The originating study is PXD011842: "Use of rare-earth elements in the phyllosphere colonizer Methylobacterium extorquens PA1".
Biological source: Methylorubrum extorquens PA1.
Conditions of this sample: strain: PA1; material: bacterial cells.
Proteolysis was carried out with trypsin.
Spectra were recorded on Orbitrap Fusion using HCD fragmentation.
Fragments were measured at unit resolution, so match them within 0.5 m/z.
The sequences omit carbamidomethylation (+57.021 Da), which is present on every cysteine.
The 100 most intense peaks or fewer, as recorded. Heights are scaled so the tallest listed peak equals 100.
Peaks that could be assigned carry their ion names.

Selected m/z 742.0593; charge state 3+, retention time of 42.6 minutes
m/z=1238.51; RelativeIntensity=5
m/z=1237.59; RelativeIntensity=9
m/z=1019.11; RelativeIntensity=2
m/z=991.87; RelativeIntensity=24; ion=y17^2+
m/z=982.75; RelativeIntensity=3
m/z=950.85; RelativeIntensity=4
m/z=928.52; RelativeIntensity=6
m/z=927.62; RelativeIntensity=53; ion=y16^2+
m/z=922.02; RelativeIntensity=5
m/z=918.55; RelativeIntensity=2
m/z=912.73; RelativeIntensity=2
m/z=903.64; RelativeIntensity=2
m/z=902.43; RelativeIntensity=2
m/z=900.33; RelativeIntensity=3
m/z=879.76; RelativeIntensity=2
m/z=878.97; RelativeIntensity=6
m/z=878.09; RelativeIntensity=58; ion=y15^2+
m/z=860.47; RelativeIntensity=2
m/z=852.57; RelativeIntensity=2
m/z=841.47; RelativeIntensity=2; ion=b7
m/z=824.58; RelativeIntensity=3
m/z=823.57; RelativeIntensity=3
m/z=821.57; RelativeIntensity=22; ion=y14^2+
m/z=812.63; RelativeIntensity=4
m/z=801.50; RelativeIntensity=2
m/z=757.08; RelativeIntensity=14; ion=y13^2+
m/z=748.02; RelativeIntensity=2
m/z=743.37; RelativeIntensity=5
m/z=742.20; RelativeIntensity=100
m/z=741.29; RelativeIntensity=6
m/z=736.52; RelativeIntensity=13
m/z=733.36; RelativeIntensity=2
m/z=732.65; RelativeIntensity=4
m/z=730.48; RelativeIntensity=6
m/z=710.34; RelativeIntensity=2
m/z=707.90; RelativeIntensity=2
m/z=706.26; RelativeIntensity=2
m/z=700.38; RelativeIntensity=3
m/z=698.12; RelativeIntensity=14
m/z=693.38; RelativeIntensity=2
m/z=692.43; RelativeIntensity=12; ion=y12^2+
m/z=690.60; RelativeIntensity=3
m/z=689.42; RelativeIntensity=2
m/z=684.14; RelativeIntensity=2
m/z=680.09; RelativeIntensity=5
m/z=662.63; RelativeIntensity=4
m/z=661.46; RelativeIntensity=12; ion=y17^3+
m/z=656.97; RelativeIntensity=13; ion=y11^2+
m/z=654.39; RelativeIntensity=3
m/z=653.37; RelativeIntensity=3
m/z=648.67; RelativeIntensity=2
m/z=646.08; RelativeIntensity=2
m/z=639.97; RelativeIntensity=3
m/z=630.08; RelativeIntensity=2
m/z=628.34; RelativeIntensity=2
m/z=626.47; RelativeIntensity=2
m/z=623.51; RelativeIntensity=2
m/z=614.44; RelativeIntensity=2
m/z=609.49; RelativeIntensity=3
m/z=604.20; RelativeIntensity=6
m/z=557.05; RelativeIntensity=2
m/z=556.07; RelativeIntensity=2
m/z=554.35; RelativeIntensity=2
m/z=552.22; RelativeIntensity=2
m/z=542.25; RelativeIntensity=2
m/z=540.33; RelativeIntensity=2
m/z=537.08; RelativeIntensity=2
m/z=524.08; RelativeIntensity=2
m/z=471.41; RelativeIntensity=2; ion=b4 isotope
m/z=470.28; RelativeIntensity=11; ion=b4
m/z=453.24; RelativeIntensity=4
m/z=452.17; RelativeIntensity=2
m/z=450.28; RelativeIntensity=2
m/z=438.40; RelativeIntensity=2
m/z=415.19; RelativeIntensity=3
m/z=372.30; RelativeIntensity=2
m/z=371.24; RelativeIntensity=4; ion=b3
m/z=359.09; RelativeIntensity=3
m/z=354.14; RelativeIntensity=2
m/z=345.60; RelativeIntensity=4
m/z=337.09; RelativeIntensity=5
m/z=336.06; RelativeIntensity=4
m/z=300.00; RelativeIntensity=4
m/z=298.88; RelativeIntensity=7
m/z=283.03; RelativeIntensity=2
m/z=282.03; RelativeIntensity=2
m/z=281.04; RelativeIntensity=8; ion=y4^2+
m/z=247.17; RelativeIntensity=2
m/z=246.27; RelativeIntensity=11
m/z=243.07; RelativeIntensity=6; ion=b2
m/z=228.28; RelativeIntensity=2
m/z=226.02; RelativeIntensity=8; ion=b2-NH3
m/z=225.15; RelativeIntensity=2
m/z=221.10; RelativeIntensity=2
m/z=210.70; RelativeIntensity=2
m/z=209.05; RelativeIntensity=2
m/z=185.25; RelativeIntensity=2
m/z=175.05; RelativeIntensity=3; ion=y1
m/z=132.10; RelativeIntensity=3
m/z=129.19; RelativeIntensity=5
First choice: NQKVIEEAPSPLLDEETRR
Chance of being right: 99%
Formula: C94H158N28O34 | Mass error: +2.9 ppm | Bond coverage: 9 of 18 | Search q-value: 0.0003 | Observed mass: 2223.156 Da